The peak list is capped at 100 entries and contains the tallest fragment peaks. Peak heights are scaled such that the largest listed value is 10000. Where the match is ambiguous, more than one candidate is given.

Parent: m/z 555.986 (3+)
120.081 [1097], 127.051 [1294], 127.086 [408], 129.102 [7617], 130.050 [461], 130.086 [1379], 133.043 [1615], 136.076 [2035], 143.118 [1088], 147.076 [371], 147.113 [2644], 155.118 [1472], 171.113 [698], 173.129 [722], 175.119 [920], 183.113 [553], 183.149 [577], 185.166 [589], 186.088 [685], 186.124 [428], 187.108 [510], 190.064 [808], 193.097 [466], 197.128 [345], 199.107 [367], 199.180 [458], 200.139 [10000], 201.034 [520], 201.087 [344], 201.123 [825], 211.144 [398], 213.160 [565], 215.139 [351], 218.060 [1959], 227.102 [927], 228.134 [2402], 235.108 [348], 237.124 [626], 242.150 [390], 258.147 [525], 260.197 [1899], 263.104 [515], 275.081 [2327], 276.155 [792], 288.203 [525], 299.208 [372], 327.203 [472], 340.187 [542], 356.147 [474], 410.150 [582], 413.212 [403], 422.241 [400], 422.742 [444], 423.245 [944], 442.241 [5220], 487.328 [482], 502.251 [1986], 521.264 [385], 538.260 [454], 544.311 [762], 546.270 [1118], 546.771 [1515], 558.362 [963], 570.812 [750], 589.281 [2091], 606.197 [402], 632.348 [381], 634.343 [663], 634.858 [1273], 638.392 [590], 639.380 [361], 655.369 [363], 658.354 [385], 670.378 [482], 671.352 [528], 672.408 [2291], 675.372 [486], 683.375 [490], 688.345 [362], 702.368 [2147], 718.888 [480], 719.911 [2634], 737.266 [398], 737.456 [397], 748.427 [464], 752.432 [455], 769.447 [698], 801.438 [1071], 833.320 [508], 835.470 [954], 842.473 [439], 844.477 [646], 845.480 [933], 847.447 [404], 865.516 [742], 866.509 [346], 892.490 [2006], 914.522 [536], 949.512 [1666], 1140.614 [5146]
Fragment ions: y1 +K = 147.113 | y2 +E = 276.155 | y4 +PE = 502.251 | y5 +S = 589.281 | y6 +L = 702.368 | y7 +V = 801.438 | y8 +I = 914.522 | y10 +PE = 1140.614 | y10++ = 570.812 | y11++ +K = 634.858 | y12++ +A = 670.378 | y13++ +V = 719.911 | y14++ +V = 769.447 | b2 +[+57.0215]-AV = 228.134 | b3 +V = 327.203 | b7 = 752.432 | b8 +I = 865.516 | y1-H2O = 129.102 | y1-NH3 = 130.086 | y2-H2O = 258.147 | a2 = 200.139 | a3 = 299.208 | internal PEI = 340.187 | internal PEE = 356.147
Proposed peptide: [+57.0215]-AVVAKPEIVLSPEEK
Confidence: 0.90
Mods: carbamidomethylation on the N-terminus | Explained intensity: 44% | Cleavages seen: 12 of 14 | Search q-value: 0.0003

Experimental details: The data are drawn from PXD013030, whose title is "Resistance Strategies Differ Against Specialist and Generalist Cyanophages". Digestion: trypsin. Spectra from Q Exactive, fragmentation method HCD.